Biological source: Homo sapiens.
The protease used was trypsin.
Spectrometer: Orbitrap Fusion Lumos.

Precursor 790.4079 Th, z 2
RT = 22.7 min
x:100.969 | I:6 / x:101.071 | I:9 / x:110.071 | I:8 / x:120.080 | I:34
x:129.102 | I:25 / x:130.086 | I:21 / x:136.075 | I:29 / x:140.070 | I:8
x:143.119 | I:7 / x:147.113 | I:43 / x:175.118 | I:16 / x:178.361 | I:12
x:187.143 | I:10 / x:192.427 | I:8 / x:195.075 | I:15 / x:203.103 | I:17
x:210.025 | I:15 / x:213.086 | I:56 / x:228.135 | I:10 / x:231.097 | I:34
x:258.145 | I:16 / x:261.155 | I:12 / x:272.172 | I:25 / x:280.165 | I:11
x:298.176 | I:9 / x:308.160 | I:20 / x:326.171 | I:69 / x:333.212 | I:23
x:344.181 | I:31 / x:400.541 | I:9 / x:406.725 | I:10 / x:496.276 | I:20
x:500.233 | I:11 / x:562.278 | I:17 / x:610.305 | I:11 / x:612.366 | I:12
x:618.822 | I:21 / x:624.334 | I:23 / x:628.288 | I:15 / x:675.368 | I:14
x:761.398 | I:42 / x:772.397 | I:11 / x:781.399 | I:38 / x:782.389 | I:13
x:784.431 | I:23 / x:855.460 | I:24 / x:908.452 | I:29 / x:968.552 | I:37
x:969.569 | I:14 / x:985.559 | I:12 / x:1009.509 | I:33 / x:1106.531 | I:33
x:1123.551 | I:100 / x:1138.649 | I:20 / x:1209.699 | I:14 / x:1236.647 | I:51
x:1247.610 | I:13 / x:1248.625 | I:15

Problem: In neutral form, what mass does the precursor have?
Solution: Applying (m/z − 1.00728) × 2 yields 1578.801 Da.

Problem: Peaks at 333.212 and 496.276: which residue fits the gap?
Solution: Taking the difference yields 163.064, in agreement with tyrosine (Y), residue mass 163.063.

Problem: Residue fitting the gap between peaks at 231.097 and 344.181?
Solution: The gap is 113.084, which matches leucine or isoleucine (L/I), residue mass 113.084.

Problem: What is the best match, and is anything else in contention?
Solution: ETIINTFHQYSVK - confident, 99%

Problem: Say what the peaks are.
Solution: 101.071 [imm Q], 110.071 [imm H], 120.080 [imm F], 129.102 [y1-H2O], 130.086 [y1-NH3], 136.075 [imm Y], 147.113 [y1], 203.103 [a2], 213.086 [b2-H2O], 228.135 [int(IN)], 231.097 [b2], 326.171 [b3-H2O], 333.212 [y3], 344.181 [b3], 496.276 [y4], 562.278 [y9++], 610.305 [y10-NH3++], 618.822 [y10++], 624.334 [y5], 675.368 [y11++], 761.398 [y6], 781.399 [parent-H2O++], 908.452 [y7], 1009.509 [y8], 1106.531 [y9-NH3], 1123.551 [y9], 1236.647 [y10], 1247.610 [b10]

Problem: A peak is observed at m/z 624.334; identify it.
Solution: The peak at m/z 624.334 belongs to y5, i.e. the last 5 residues (QYSVK), charge 1+.

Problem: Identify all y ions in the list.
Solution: y1, y3, y4, y5, y6, y7, y8, y9, y10 and y11.

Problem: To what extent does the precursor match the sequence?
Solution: Calc. m/z 790.4094, error -1.9 ppm.

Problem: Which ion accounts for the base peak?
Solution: m/z 1123.551 is labelled y9, which refers to the last 9 residues (NTFHQYSVK), charge 1+.